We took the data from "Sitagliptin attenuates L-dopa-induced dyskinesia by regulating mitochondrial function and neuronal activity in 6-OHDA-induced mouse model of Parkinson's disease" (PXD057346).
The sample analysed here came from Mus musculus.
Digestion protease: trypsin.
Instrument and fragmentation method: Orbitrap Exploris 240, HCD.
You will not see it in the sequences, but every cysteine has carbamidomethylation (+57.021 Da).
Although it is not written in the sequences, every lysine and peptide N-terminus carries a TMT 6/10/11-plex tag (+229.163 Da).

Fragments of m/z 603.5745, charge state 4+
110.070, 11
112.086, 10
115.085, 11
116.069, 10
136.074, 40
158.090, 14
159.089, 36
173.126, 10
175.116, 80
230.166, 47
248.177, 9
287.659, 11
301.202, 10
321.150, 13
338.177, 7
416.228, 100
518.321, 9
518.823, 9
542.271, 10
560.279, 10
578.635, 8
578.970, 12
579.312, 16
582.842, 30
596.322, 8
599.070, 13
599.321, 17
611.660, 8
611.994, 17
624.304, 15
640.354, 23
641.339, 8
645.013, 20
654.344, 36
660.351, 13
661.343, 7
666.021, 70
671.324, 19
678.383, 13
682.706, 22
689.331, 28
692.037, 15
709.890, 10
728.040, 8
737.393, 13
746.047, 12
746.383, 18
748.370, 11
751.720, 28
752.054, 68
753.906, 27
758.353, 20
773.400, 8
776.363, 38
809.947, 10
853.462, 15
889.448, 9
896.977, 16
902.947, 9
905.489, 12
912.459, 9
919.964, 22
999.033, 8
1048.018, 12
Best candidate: ADWSSLSRDEKVQLYR
P(correct): 99%
Theoretical neutral mass: 2410.3011 Da | Error: -13.3 ppm | Bonds covered: 14 of 15 | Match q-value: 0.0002 | Protein: Cytochrome c oxidase subunit 4 isoform 1, mitochondrial (Cox4i1, P19783) | Position in protein: 68-83 | Observed mass: 2410.269 Da | Stretches of unproven order: S7-R8
Peaks accounted for:
175.116 y1 +R
338.177 y2 +Y
579.312 y4 +QL
678.383 y5 +V
518.321 y6(2+) +K
582.842 y7(2+) +E
640.354 y8(2+) +D
905.489 y13(2+)
666.021 y14(3+) +W
301.202 b1 +A
416.228 b2 +D
689.331 b4 +WS
776.363 b5 +S
889.448 b6 +L
624.304 b9(2+) +SRD
578.635 b11(3+) +EK
611.660 b12(3+) +V
654.344 b13(3+) +Q
692.037 b14(3+) +L
158.090 y1-17
321.150 y2-17
709.890 y9-17(2+)
809.947 y11-17(2+)
853.462 y12-17(2+)
896.977 y13-17(2+)
671.324 b4-18
758.353 b5-18
661.343 a4
748.370 a5
599.070 precursor-18(4+)
599.321 precursor-17(4+)
112.086 imm. R-17
136.074 imm. Y
159.089 imm. W
230.166 tag ion
518.823 y6(2+)+i
578.970 b11(3+)+i
611.994 b12(3+)+i